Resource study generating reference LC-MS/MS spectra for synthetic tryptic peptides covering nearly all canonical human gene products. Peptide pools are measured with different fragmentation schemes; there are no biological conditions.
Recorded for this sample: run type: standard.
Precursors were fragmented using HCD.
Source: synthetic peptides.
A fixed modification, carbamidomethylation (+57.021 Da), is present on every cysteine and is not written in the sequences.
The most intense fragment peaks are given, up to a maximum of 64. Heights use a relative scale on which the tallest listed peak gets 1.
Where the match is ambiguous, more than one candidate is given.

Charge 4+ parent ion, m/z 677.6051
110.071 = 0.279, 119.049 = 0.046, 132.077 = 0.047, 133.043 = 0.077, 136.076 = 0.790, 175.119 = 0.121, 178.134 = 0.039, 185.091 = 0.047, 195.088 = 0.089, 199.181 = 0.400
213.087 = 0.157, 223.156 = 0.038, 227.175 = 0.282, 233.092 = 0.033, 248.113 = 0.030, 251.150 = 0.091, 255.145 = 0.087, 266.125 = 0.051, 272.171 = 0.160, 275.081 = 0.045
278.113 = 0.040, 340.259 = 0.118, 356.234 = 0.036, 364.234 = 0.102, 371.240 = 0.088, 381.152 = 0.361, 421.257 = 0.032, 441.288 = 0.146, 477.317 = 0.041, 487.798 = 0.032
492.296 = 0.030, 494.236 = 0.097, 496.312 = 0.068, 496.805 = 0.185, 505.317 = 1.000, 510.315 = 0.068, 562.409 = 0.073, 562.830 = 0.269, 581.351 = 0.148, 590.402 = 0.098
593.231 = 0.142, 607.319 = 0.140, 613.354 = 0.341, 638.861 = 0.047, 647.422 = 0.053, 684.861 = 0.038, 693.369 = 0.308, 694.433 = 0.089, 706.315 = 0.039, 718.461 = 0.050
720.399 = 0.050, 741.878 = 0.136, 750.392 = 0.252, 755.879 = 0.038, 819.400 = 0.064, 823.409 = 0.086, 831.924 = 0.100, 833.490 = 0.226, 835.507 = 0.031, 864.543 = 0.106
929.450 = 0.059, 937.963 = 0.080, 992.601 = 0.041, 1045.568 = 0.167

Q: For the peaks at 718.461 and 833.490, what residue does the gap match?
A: gap=115.029; residue=aspartate (D); residue mass=115.027

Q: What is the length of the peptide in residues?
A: Number of residues: 24.

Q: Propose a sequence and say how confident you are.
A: LLLLHGADPDYNCTDQGLLARVPR
P(correct): 99%
Also possible: n/a

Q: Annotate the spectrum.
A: 110.07 imm H | 133.04 imm C(cam) | 136.08 imm Y | 175.12 y1 | 185.09 internal DP-CO | 195.09 internal HG | 199.18 a2 | 213.09 internal DP | 223.16 internal LH-CO | 227.18 b2 | 251.15 internal LH | 255.15 y2-NH3 | 266.13 internal HGA | 272.17 y2 | 275.08 internal NC | 278.11 internal YN | 340.26 b3 | 356.23 y6++ | 364.23 internal LLH | 371.24 y3 | 381.15 internal HGAD | 421.26 internal LLHG | 441.29 y8++ | 477.32 internal LLLH | 496.81 y9-NH3++ | 505.32 y9++ | 510.32 y4-NH3 | 562.41 a5 | 562.83 y10++ | 581.35 y5-NH3 | 590.40 b5 | 613.35 y11++ | 647.42 b6 | 684.86 y12-NH3++ | 693.37 y12++ | 694.43 y6-NH3 | 718.46 b7 | 741.88 y13-NH3++ | 750.39 y13++ | 823.41 y14-NH3++ | 831.92 y14++ | 833.49 b8 | 864.54 y8-NH3 | 929.45 y16-NH3++ | 937.96 y16++ | 992.60 y9-NH3 | 1045.57 b10